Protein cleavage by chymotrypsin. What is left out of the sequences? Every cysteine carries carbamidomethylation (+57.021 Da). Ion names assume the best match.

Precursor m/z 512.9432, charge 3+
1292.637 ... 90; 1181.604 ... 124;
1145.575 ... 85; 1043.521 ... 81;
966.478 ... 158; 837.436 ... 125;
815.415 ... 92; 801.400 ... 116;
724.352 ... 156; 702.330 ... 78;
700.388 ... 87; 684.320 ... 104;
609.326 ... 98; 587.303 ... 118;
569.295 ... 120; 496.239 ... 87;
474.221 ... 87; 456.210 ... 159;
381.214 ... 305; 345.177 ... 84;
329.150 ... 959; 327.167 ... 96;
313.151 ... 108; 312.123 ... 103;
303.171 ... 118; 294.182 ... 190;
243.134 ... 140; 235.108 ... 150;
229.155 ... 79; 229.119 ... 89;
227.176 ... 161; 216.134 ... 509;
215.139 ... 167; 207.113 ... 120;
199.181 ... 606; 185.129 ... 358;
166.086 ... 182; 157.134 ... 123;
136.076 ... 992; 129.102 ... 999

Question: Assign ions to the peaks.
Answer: 166.086 is y1; 199.181 is a2; 227.176 is b2; 294.182 is y2; 327.167 is int. ESK-H2O; 345.177 is int. ESK; 381.214 is y3; 474.221 is int. ESKE; 496.239 is y4; 609.326 is y5; 700.388 is b6; 724.352 is y6; 837.436 is y7; 966.478 is y8; 1181.604 is y10; 1292.637 is y11-H2O

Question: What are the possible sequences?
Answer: ILESKEIDLDSKF, 0.99

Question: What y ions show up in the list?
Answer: y1, y2, y3, y4, y5, y6, y7, y8 and y10.

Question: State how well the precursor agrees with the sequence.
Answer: Against the calculated m/z of 512.9434, the error is -0.3 ppm.

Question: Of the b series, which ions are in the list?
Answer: b2 and b6.

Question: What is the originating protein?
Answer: Large ribosomal subunit protein bL28m (mrpl-28, O76606), residues 173 to 185.